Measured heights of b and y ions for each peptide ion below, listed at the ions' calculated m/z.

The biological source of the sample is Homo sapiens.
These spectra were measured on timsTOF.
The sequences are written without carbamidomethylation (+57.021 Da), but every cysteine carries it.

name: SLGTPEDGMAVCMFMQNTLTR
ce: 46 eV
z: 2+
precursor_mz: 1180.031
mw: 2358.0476
276.167  98 <y(2)>
359.193  66 <b(4)>
389.251  94 <y(3)>
456.245  63 <b(5)>
490.298  94 <y(4)>
585.288  60 <b(6)>
604.341  92 <y(5)>
700.315  73 <b(7)>
732.400  28 <y(6)>
757.336  80 <b(8)>
863.440  46 <y(7)>
888.377  66 <b(9)>
959.414  100 <b(10)>
1058.482  66 <b(11)>
1218.513  33 <b(12)>
1301.580  49 <y(10)>
1400.648  43 <y(11)>
1471.685  43 <y(12)>
1659.747  30 <y(14)>
$$$$

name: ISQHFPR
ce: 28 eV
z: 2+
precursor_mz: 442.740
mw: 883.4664
201.123  18 <b(2)>
272.172  41 <y(2)>
329.182  22 <b(3)>
419.240  68 <y(3)>
466.241  26 <b(4)>
556.299  92 <y(4)>
684.358  100 <y(5)>
710.362  17 <b(6)>
771.390  14 <y(6)>
$$$$

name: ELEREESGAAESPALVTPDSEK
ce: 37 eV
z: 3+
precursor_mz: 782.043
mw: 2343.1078
363.187  23 <y(3)>
478.214  40 <y(4)>
501.230  44 <b(9)++>
528.782  100 <y(10)++>
536.749  80 <b(10)++>
572.298  30 <y(11)++>
575.267  23 <y(5)>
601.270  33 <b(11)++>
644.786  47 <b(12)++>
657.320  34 <b(5)>
676.315  28 <y(6)>
693.313  69 <b(13)++>
728.831  16 <b(14)++>
775.383  36 <y(7)>
785.373  47 <b(15)++>
786.363  16 <b(6)>
834.907  48 <b(16)++>
873.395  29 <b(7)>
885.431  39 <b(17)++>
888.467  40 <y(8)>
930.416  18 <b(8)>
959.504  19 <y(9)>
1001.453  22 <b(9)>
1056.557  72 <y(10)>
1072.491  21 <b(10)>
1143.589  13 <y(11)>
1201.533  51 <b(11)>
1272.632  14 <y(12)>
1288.565  32 <b(12)>
$$$$

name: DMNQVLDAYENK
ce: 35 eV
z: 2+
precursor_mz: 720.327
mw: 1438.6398
247.075  43 <b(2)>
261.156  63 <y(2)>
361.118  63 <b(3)>
390.198  63 <y(3)>
489.176  100 <b(4)>
553.262  19 <y(4)>
588.245  79 <b(5)>
624.299  33 <y(5)>
701.329  19 <b(6)>
739.326  67 <y(6)>
816.356  16 <b(7)>
852.410  87 <y(7)>
887.393  10 <b(8)>
951.478  57 <y(8)>
1050.456  10 <b(9)>
1079.537  23 <y(9)>
1179.499  8 <b(10)>
1193.580  10 <y(10)>
1293.542  9 <b(11)>
$$$$

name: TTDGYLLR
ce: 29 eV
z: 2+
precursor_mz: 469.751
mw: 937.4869
288.203  3 <y(2)>
318.130  2 <b(3)>
375.151  3 <b(4)>
401.287  9 <y(3)>
538.214  1 <b(5)>
564.350  13 <y(4)>
621.372  54 <y(5)>
651.298  1 <b(6)>
736.399  100 <y(6)>
837.446  16 <y(7)>
$$$$